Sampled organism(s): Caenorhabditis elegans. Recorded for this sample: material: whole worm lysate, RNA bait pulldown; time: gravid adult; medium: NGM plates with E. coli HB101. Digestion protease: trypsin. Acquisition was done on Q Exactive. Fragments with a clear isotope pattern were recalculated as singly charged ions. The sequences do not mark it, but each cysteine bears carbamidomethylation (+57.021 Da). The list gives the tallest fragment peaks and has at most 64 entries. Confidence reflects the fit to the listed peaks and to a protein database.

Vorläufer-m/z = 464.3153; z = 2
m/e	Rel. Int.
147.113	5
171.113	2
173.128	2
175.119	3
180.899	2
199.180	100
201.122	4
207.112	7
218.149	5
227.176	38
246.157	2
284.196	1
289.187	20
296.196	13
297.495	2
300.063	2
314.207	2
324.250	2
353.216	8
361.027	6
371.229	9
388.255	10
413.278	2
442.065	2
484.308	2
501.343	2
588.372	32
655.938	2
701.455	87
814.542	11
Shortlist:
* IILSIVAAK	99%
Mods: none
Elemental formula: C44H82N10O11
Precursor error: -0.4 ppm
Explained intensity: 90%
Backbone bonds with an ion: 8 of 8
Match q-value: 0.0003
Taxon: Caenorhabditis elegans
Measured neutral mass: 926.616 Da
Stretches of unproven order: none
Assignments: 147.113: y1, 171.113: int. VA, 199.180: a2, 201.122: y2-NH3, 218.149: y2, 227.176: b2, 284.196: int. IVA, 289.187: y3, 296.196: int. ILS-H2O, 314.207: int. ILS, 371.229: y4-NH3, 388.255: y4, 413.278: int. LSIV, 484.308: y5-NH3, 501.343: y5, 588.372: y6, 701.455: y7, 814.542: y8